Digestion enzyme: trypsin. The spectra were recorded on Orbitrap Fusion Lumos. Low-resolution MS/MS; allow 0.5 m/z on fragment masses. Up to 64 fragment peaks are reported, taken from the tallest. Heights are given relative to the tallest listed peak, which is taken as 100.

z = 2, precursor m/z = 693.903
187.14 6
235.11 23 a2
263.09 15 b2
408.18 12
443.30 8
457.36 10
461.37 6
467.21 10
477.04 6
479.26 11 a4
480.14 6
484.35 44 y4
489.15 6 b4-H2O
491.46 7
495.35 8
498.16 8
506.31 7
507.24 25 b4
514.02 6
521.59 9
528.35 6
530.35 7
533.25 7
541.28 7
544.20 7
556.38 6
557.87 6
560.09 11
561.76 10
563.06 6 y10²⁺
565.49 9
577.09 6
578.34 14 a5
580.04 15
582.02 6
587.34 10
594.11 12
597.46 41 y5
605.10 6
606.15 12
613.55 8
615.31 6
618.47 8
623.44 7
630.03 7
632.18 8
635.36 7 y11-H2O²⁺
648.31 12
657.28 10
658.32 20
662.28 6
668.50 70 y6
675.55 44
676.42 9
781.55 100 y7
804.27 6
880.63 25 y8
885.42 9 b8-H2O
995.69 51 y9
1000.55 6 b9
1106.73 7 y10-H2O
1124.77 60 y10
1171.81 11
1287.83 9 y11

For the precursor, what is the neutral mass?
By the relation M = (m/z − 1.00728) × 2, M is 1385.791 Da.

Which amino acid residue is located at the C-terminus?
Arginine, written R.

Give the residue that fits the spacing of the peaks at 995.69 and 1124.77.
Peak-to-peak difference 129.08; matches glutamate (E), residue mass 129.04.

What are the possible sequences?
VYEDVLAIPVLR
Conf.: 99%
Runners-up: none in contention

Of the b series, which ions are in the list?
b2, b4 and b9.

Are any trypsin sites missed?
Zero missed sites.

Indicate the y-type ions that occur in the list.
y4, y5, y6, y7, y8, y9, y10 and y11.

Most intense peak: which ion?
Peak m/z 781.55 -> y7: the last 7 residues (LAIPVLR), charge 1+.